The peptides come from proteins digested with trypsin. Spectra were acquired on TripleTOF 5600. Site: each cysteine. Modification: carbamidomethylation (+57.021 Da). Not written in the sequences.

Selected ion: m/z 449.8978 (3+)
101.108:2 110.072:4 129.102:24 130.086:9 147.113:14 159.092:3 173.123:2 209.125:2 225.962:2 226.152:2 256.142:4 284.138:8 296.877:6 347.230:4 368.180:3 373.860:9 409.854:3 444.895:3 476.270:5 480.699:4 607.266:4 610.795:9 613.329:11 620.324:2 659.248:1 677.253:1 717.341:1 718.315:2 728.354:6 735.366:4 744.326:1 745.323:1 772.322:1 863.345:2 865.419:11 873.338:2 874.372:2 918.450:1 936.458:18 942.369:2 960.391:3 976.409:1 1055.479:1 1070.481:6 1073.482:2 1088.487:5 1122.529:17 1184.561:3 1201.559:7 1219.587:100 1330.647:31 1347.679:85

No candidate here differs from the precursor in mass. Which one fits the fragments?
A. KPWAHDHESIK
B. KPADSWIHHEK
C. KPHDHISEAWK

Result: A, KPWAHDHESIK. Looking at matched b and y ions, we get 15 for A, 6 for B and 5 for C.

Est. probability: 0.99
Ions assigned:
| m/z | ion |
|---|---|
| 147.113 | y1 |
| 347.230 | y3 |
| 476.270 | y4 |
| 613.329 | y5 |
| 728.354 | y6 |
| 865.419 | y7 |
| 936.458 | y8 |
| 1122.529 | y9 |
| 1219.587 | y10 |
| 226.152 | b2 |
| 620.324 | b5 |
| 735.366 | b6 |
| 368.180 | b6^2 |
| 1088.487 | b9 |
| 1201.559 | b10 |
| 129.102 | y1-H2O |
| 130.086 | y1-NH3 |
| 918.450 | y8-H2O |
| 209.125 | b2-NH3 |
| 717.341 | b6-H2O |
| 1070.481 | b9-H2O |
| 1184.561 | b10-NH3 |
| 101.108 | a1 |
| 1347.679 | precursor |
| 256.142 | internal PW-CO |
| 284.138 | internal PW |
| 110.072 | imm(H) |
| 159.092 | imm(W) |